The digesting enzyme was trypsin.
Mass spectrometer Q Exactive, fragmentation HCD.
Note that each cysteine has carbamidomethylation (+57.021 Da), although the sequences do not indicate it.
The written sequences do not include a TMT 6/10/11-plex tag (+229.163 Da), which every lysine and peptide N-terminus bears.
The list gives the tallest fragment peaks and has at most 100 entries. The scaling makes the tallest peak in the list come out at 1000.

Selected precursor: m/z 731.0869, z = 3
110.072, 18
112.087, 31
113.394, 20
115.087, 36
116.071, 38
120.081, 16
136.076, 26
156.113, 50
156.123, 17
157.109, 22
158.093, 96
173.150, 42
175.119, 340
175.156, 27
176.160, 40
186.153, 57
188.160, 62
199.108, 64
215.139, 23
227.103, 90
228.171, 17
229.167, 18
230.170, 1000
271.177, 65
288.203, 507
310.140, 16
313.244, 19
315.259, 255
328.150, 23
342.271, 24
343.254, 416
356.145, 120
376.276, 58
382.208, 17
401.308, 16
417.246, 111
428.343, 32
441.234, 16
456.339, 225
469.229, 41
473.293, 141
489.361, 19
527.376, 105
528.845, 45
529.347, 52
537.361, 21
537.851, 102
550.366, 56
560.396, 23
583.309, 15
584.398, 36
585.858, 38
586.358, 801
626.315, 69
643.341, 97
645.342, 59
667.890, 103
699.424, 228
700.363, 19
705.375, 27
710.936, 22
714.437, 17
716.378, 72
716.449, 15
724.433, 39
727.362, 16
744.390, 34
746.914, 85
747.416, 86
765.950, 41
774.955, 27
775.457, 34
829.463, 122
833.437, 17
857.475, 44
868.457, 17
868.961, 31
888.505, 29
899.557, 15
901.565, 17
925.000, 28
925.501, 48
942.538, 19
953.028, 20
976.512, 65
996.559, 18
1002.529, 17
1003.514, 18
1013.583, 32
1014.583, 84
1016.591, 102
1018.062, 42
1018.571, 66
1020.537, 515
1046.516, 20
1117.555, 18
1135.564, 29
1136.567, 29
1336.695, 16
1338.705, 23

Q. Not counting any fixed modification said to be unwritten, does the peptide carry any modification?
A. Yes. Modification(s): deamidation on N7.

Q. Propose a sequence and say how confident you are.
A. ILAGDKN(+0.98)YITPEELR - 0.99

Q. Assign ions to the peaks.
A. {"y1": 175.119, "y2": 288.203, "y3": 417.246, "y5": 643.341, "y6": 744.390, "y7": 857.475, "y8": 1020.537, "y9": 1135.564, "y10^2+": 746.914, "y13^2+": 868.457, "y14^2+": 925.000, "b1": 343.254, "b2": 456.339, "b3": 527.376, "b4": 584.398, "b5": 699.424, "b6^2+": 528.845, "b7^2+": 586.358, "b8^2+": 667.890, "b9^2+": 724.433, "b10^2+": 774.955, "y1-H2O": 157.109, "y1-NH3": 158.093, "y2-NH3": 271.177, "y5-NH3": 626.315, "y6-NH3": 727.362, "y8-H2O": 1002.529, "y8-NH3": 1003.514, "y9-H2O": 1117.555, "b10-H2O^2+": 765.950, "a1": 315.259, "a2": 428.343, "TP internal": 199.108, "IT internal": 215.139, "PE internal": 227.103, "TPE-H2O internal": 310.140, "TPE internal": 328.150, "PEE internal": 356.145, "ITPE internal": 441.234, "PEEL internal": 469.229, "DK internal": 473.293, "GDKN(+0.98) internal": 645.342, "imm(R-NH3)": 112.087, "imm(Y)": 136.076, "whole tag": 230.170, "b6^2+ isotope": 529.347, "y10^2+ isotope": 747.416, "b10^2+ isotope": 775.457, "y13^2+ isotope": 868.961, "y14^2+ isotope": 925.501, "y9 isotope": 1136.567}

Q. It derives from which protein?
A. Alpha-actinin-3 (Actn3, O88990), residues 843 to 857.

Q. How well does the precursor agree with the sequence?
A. The m/z should be 731.0840 in theory, so the error is +4.0 ppm.

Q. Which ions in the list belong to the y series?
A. y1, y2, y3, y5, y6, y7, y8, y9, y10, y13 and y14.

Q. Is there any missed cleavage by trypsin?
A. Cleavage did not occur after K6; the total is 1.